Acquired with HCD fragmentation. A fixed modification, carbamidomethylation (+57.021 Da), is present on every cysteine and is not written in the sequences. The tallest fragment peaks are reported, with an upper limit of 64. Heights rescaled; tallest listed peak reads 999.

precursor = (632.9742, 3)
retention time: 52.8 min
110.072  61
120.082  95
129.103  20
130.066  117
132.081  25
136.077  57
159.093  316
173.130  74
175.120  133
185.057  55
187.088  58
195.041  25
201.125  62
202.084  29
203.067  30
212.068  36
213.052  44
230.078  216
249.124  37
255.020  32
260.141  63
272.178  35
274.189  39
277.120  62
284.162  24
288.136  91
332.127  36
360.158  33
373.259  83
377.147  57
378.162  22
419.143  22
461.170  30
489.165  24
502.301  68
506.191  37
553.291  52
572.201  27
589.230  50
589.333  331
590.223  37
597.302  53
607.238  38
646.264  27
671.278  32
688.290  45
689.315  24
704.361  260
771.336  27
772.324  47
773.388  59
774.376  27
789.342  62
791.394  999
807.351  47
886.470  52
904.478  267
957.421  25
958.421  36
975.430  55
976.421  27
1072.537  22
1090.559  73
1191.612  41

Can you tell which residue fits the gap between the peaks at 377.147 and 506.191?
The observed gap, 129.044, agrees with the residue mass of glutamate (E), 129.043.

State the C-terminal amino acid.
R (arginine).

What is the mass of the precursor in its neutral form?
By the relation M = (m/z − 1.00728) × 3, M is 1895.901 Da.

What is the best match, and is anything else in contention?
DNFETVTWLSDSEVVR
Probability: 99%
Alternative assignments: nothing close

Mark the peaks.
120.082 is Imm-F; 159.093 is Imm-W; 173.130 is internal TV-CO; 175.120 is y1+; 185.057 is internal SD-H2O; 201.125 is internal TV; 202.084 is a2+; 203.067 is internal SD; 212.068 is b2-H2O+; 213.052 is b2-NH3+; 230.078 is b2+; 249.124 is internal FE-CO; 260.141 is internal TW-CO; 274.189 is y2+; 277.120 is internal FE; 288.136 is internal TW; 373.259 is y3+; 377.147 is b3+; 419.143 is internal SDSE; 489.165 is b4-NH3+; 502.301 is y4+; 506.191 is b4+; 589.230 is b5-H2O+; 589.333 is y5+; 607.238 is b5+; 704.361 is y6+; 773.388 is y7-H2O+; 789.342 is b7-H2O+; 791.394 is y7+; 807.351 is b7+; 886.470 is y8-H2O+; 904.478 is y8+; 975.430 is b8-H2O+; 1090.559 is y9+; 1191.612 is y10+

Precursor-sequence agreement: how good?
Computed m/z 632.9707, giving +5.6 ppm error.